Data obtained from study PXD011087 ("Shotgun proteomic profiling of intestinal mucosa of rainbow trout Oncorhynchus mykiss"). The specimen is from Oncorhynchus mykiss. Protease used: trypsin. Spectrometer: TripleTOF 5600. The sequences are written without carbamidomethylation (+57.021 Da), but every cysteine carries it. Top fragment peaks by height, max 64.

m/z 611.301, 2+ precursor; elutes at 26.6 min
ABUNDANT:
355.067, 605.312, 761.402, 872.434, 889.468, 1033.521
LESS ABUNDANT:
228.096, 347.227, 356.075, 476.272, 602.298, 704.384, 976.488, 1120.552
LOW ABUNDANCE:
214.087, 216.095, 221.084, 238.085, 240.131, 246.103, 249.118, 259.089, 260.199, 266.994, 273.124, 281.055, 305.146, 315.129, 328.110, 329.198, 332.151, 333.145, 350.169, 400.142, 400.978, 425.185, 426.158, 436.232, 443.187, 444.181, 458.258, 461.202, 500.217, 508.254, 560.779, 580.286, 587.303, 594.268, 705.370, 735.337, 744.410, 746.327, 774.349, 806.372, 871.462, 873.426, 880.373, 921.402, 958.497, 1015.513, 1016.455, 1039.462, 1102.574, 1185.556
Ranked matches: {"TSGSQGVEESLK": "99%"}
Bond coverage: 10 of 11
Observed mass: 1220.587 Da
Order not fixed by the main ion series: L11-K12
Fragment matches: 761.402 is y7, 1033.521 is y10, 889.468 is y8, 605.312 is y5, 872.434 is y8-NH3, 976.488 is y9, 704.384 is y6, 476.272 is y4, 602.298 is parent-H2O^2+, 347.227 is y3, 228.096 is b3-H2O, 1120.552 is y11, 333.145 is b4, 560.779 is y11^2+, 871.462 is y8-H2O, 587.303 is y5-H2O, 461.202 is b5, 1015.513 is y10-H2O, 458.258 is y4-H2O, 500.217 is b6-H2O, 508.254 is y10-H2O^2+, 315.129 is b4-H2O, 444.181 is b5-NH3, 436.232 is y8-H2O^2+, 443.187 is b5-H2O, 260.199 is y2, 305.146 is a4, 958.497 is y9-H2O, 746.327 is b8